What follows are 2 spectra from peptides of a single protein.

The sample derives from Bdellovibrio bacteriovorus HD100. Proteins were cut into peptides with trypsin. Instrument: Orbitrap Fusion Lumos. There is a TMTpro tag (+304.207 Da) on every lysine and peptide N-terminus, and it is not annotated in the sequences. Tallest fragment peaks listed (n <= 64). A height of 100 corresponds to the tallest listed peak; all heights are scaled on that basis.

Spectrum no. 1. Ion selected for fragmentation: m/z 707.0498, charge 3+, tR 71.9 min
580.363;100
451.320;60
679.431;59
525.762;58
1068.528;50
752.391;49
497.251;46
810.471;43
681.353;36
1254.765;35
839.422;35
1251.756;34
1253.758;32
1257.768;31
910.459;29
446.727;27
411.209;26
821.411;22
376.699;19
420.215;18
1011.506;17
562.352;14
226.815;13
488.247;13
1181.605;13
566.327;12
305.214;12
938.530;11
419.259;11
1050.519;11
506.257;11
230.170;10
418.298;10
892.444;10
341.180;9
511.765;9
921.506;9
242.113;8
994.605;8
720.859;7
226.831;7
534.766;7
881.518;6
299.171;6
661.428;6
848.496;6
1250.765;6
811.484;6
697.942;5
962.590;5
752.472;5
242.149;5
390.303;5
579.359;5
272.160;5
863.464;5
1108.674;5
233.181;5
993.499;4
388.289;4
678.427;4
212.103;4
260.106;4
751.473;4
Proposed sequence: NFDASATGLQMVEK
ID confidence: very strong
Ion assignments:
580.363;100 = y2
451.320;60 = y1
679.431;59 = y3
525.762;58 = unassigned
1068.528;50 = b8
752.391;49 = b4
497.251;46 = unassigned
810.471;43 = y4
681.353;36 = b3
1254.765;35 = unassigned
839.422;35 = b5
1251.756;34 = unassigned
1253.758;32 = unassigned
1257.768;31 = unassigned
910.459;29 = b6
446.727;27 = unassigned
411.209;26 = unassigned
821.411;22 = b5-18
376.699;19 = unassigned
420.215;18 = unassigned
1011.506;17 = b7
562.352;14 = y2-18
226.815;13 = unassigned
488.247;13 = unassigned
1181.605;13 = b9
566.327;12 = b2
305.214;12 = whole tag
938.530;11 = y5
419.259;11 = b1
1050.519;11 = b8-18
506.257;11 = unassigned
230.170;10 = unassigned
418.298;10 = unassigned
892.444;10 = b6-18
341.180;9 = unassigned
511.765;9 = unassigned
921.506;9 = y5-17
242.113;8 = unassigned
994.605;8 = unassigned
720.859;7 = unassigned
226.831;7 = unassigned
534.766;7 = unassigned
881.518;6 = unassigned
299.171;6 = internal-GLQ
661.428;6 = unassigned
848.496;6 = unassigned
1250.765;6 = unassigned
811.484;6 = unassigned
697.942;5 = unassigned
962.590;5 = unassigned
752.472;5 = unassigned
242.149;5 = internal-LQ
390.303;5 = unassigned
579.359;5 = unassigned
272.160;5 = internal-TGL
863.464;5 = unassigned
1108.674;5 = unassigned
233.181;5 = unassigned
993.499;4 = b7-18
388.289;4 = unassigned
678.427;4 = unassigned
212.103;4 = unassigned
260.106;4 = internal-QM
751.473;4 = unassigned

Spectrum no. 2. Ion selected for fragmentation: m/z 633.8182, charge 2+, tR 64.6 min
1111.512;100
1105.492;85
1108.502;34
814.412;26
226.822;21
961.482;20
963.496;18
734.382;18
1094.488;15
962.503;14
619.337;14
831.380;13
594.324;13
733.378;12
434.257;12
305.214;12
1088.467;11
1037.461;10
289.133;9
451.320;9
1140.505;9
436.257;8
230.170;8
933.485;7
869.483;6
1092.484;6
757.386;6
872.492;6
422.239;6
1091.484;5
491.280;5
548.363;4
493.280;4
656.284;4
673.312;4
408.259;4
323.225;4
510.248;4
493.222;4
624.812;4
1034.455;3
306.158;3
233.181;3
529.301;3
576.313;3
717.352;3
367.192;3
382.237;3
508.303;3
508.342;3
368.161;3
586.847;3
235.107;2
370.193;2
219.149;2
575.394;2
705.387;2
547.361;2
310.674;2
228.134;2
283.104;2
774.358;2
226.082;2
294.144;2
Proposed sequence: MGTYGFMR
ID confidence: very strong
Ion assignments:
1111.512;100 = unassigned
1105.492;85 = unassigned
1108.502;34 = unassigned
814.412;26 = b5
226.822;21 = unassigned
961.482;20 = b6
963.496;18 = unassigned
734.382;18 = unassigned
1094.488;15 = unassigned
962.503;14 = unassigned
619.337;14 = unassigned
831.380;13 = y7
594.324;13 = b3
733.378;12 = unassigned
434.257;12 = unassigned
305.214;12 = whole tag
1088.467;11 = unassigned
1037.461;10 = unassigned
289.133;9 = y2-17
451.320;9 = unassigned
1140.505;9 = unassigned
436.257;8 = b1
230.170;8 = unassigned
933.485;7 = a6
869.483;6 = unassigned
1092.484;6 = unassigned
757.386;6 = b4
872.492;6 = unassigned
422.239;6 = unassigned
1091.484;5 = unassigned
491.280;5 = unassigned
548.363;4 = unassigned
493.280;4 = b2
656.284;4 = y5-17
673.312;4 = y5
408.259;4 = a1
323.225;4 = unassigned
510.248;4 = y4
493.222;4 = y4-17
624.812;4 = prec-18^2
1034.455;3 = unassigned
306.158;3 = y2
233.181;3 = unassigned
529.301;3 = unassigned
576.313;3 = b3-18
717.352;3 = unassigned
367.192;3 = unassigned
382.237;3 = unassigned
508.303;3 = unassigned
508.342;3 = unassigned
368.161;3 = internal-YGF
586.847;3 = unassigned
235.107;2 = unassigned
370.193;2 = unassigned
219.149;2 = unassigned
575.394;2 = unassigned
705.387;2 = unassigned
547.361;2 = unassigned
310.674;2 = unassigned
228.134;2 = unassigned
283.104;2 = unassigned
774.358;2 = y6
226.082;2 = unassigned
294.144;2 = unassigned

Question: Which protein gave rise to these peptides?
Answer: NADH dehydrogenase I chain M (nuoM, Q6MGN7).

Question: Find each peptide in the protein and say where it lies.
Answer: NFDASATGLQMVEK (47-60), MGTYGFMR (259-266).

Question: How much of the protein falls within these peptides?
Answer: 22 of 517 amino acid residues (4%).